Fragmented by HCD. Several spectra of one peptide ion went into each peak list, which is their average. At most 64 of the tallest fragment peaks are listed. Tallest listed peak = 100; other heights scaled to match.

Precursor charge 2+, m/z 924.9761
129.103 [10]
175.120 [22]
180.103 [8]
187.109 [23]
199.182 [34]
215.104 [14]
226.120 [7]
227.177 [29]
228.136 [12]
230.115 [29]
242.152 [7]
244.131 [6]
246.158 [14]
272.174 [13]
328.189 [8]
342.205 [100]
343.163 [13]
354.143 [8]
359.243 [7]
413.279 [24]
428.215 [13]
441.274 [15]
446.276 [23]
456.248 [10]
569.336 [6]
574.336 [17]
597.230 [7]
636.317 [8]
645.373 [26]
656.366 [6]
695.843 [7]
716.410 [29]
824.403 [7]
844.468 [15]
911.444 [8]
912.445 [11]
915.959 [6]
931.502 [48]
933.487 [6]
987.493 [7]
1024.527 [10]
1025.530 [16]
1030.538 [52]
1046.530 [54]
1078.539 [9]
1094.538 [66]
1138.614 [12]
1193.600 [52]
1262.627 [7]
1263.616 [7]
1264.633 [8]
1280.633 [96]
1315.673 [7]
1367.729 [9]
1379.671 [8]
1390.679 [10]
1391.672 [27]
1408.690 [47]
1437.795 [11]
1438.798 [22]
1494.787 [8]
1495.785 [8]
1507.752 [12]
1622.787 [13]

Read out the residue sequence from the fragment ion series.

The precursor, m/z 924.9761 with charge state 2+, has neutral mass 1847.938 Da.

Reading from the C-terminal end, the y series starts at water plus a proton (19.018):
y1 175.120: +156.102 = R
y2 246.158: +71.038 = A
y3 359.243: +113.085 = L/I
y4 446.276: +87.033 = S
y5 574.336: +128.060 = Q
y6 645.373: +71.037 = A
y7 716.410: +71.037 = A
y8 844.468: +128.058 = Q
y9 931.502: +87.034 = S
y10 1046.530: +115.028 = D
y11 1193.600: +147.070 = F
y12 1280.633: +87.033 = S
y13 1408.690: +128.057 = Q
y14 1507.752: +99.062 = V
y15 1622.787: +115.035 = D
End of the y ladder to MH+: 226.16 = possibly L/I + L/I

The b ladder begins at 1.007 (a proton) and is read from the N-terminus:
b2 227.177: +226.170 = possibly L/I + L/I
b3 342.205: +115.028 = D
b4 441.274: +99.069 = V
b5 569.336: +128.062 = Q
b6 656.366: +87.030 = S

Putting the steps together: <226.170>DVQSFDSQAAQSLAR. This is not a full sequence. L = Leu or Ile.

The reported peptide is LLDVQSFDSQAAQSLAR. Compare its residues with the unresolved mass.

LL weighs 226.168, for the gap of 226.170.
The peptide's calculated mass is 1847.938 Da.

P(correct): 99%
Annotated peaks: 342.205 b3 | 1280.633 y12 | 1046.530 y10 | 1193.600 y11 | 931.502 y9 | 1408.690 y13 | 199.182 a2 | 227.177 b2 | 716.410 y7 | 1391.672 y13-NH3 | 645.373 y6 | 413.279 a4 | 446.276 y4 | 187.109 internal DV-CO | 175.120 y1 | 574.336 y5 | 441.274 b4 | 844.468 y8 | 246.158 y2 | 215.104 internal DV | 343.163 internal DVQ | 1622.787 y15 | 228.136 internal VQ | 1507.752 y14 | 1390.679 y13-H2O | 456.248 internal LDVQ | 1264.633 y12-NH3 M+1 | 328.189 internal LDV | 695.843 y13-H2O++ | 1263.616 y12-NH3 | 1262.627 y12-H2O | 359.243 y3 | 987.493 b9-H2O | 569.336 b5 | 656.366 b6